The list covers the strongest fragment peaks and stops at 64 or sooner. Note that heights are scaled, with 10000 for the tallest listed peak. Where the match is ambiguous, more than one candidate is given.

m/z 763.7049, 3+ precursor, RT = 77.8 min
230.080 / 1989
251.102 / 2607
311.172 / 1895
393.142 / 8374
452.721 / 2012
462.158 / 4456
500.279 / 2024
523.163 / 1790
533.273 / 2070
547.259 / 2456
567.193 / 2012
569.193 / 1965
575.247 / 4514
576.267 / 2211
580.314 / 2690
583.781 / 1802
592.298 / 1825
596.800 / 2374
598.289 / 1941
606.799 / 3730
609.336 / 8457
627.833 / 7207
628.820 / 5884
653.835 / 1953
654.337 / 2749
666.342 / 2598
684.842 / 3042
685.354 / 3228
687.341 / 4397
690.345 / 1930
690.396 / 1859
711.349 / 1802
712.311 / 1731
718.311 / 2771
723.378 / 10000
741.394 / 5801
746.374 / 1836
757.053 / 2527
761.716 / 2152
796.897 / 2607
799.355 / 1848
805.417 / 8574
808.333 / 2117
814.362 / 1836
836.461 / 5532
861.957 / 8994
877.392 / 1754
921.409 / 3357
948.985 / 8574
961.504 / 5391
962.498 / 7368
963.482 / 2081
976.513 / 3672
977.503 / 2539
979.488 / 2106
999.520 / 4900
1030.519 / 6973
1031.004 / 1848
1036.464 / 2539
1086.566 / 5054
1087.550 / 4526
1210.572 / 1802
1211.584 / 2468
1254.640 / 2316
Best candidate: DNYC(+71.04)LQINPASYINPDHLK (0.99)
Modifications: propionamide on C4
Error: +1.4 ppm
Cleavages seen: 13 of 18
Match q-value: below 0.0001
Source protein: E3 ubiquitin-protein ligase Itchy homolog (ITCH, Q96J02)
Position in protein: 618-636
Organism: Homo sapiens
Precursor neutral mass: 2288.093 Da
Interpreted peaks:
mz,ion
723.378,y6
861.957,y15++
805.417,y14++
948.985,y16++
609.336,y5
393.142,b3
627.833,y11++
1030.519,y17++
741.394,y13++
836.461,y7
1086.566,y9
999.520,y8
1087.550,y18++
921.409,b7
684.842,y12++
251.102,int(SY)
796.897,y14-NH3++
1254.640,y11
808.333,b6
567.193,b4
230.080,b2
592.298,y5-NH3

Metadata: The analysed material came from Homo sapiens. Sample conditions: material: cerebral cortex; clinical group: chronic traumatic encephalopathy; extract: sarkosyl-insoluble fraction. The digest was prepared with trypsin. Recorded on timsTOF Pro.